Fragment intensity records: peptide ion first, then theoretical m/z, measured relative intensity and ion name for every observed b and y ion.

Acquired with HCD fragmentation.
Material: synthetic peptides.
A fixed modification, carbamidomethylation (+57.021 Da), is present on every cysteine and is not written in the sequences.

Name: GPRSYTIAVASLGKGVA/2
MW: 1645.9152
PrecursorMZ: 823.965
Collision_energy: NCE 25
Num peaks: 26
311.1826 2 b3
374.2398 9 y4
423.7271 2 b8(2+)
431.2613 15 y5
473.2613 5 b9(2+)
508.7798 4 b10(2+)
544.3453 5 y6
552.2958 6 b11(2+)
631.3774 8 y7
637.3486 2 b13(2+)
662.3256 2 b6
701.3961 12 b14(2+)
702.4145 11 y8
729.9068 43 b15(2+)
746.9277 1 y15(2+)
775.4097 8 b7
779.4410 100 b16(2+)
801.4828 4 y9
846.4468 9 b8
872.5200 4 y10
945.5153 19 b9
1016.5524 15 b10
1086.6517 1 y12
1103.5844 10 b11
1216.6685 17 b12
1273.6899 13 b13

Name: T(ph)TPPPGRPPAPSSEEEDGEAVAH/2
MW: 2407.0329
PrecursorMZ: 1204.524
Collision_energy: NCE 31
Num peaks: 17
156.0768 34 y1
227.1139 30 y2
326.1823 9 y3
397.2194 8 y4
526.2620 3 y5
583.2834 17 y6
698.3104 3 y7
827.3530 3 y8
889.4030 3 y17(2+)
956.3956 2 y9
966.4401 4 y19(2+)
1014.9665 16 y20(2+)
1063.4929 100 y21(2+)
1114.0167 15 y22(2+)
1172.4702 1 y11
1356.5551 3 y13
1621.6976 4 y16

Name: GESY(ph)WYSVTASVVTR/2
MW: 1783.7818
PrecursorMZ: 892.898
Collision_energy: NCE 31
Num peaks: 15
175.1190 10 y1
187.0713 5 b2
274.1034 5 b3
276.1666 5 y2
375.2350 13 y3
517.1330 19 b4
561.3355 16 y5
632.3726 23 y6
703.2123 9 b5
733.4203 69 y7
832.4887 32 y8
866.2756 4 b6
919.5208 100 y9
1082.5841 78 y10
1268.6633 38 y11

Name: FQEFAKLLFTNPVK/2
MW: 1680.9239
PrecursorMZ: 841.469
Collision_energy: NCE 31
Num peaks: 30
147.1128 28 y1
246.1812 7 y2
276.1343 100 b2
343.2340 81 y3
405.1768 69 b3
457.2769 22 y4
530.3317 4 y9(2+)
552.2453 16 b4
558.3246 26 y5
565.8502 2 y10(2+)
613.3344 2 b10(2+)
623.2824 17 b5
639.3845 11 y11(2+)
670.3559 7 b11(2+)
703.9058 27 y12(2+)
705.3930 43 y6
718.8823 5 b12(2+)
751.3774 6 b6
767.9351 17 y13(2+)
818.4771 47 y7
864.4614 28 b7
931.5612 54 y8
977.5455 21 b8
1059.6561 41 y9
1124.6139 8 b9
1130.6932 40 y10
1225.6616 6 b10
1277.7616 32 y11
1339.7045 19 b11
1406.8042 37 y12

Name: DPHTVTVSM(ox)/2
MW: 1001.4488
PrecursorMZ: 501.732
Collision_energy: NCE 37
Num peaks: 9
166.0532 100 y1
213.0870 11 b2
253.0853 71 y2
350.1459 10 b3
352.1537 2 y3
451.1936 9 b4
550.2620 5 b5
651.3097 7 b6
837.4101 4 b8

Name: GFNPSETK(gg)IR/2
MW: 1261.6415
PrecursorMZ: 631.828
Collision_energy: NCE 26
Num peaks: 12
175.1190 7 y1
205.0972 16 b2
288.2030 6 y2
319.1401 15 b3
424.2352 2 y6(2+)
472.7616 87 y7(2+)
529.7831 43 y8(2+)
603.3173 7 y9(2+)
760.4312 10 y5
847.4632 13 y6
944.5160 100 y7
1058.5588 9 y8

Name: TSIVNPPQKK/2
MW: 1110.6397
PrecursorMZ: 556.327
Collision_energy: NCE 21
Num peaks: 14
147.1128 13 y1
189.0870 17 b2
275.2078 3 y2
302.1711 36 b3
401.2395 33 b4
405.7452 15 y7(2+)
462.2873 57 y8(2+)
500.3191 5 y4
505.8033 14 y9(2+)
515.2824 34 b5
597.3719 100 y5
711.4148 76 y6
810.4832 54 y7
923.5673 15 y8

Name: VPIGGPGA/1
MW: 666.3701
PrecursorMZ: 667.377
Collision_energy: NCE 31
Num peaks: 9
197.1284 46 b2
244.1292 100 y3
301.1506 32 y4
358.1721 49 y5
367.2340 34 b4
424.2554 41 b5
471.2562 12 y6
568.3090 95 y7
578.3297 8 b7